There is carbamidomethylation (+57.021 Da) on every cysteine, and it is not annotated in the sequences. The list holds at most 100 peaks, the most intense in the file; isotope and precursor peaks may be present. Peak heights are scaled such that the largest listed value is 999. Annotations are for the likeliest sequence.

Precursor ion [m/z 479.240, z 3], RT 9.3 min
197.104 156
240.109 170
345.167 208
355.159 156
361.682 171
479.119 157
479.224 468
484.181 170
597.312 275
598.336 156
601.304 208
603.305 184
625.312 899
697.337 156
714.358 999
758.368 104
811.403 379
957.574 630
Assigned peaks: 361.682 -> y6 2+; 625.312 -> y5; 714.358 -> b7; 811.403 -> b8
Peptide call: AGFFPPPPHPESR, uncertain, 55%

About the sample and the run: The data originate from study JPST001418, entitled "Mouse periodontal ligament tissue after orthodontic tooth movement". Sampled organism(s): Mus musculus. Recorded for this sample: strain: C57BL/6J; material: periodontal ligament, mesial side (compression); treatment: orthodontic tooth movement (Ni-Ti coil spring, 25 gf); time: 14 days. Proteins were cut into peptides with trypsin. Note that the instrument was TripleTOF 5600.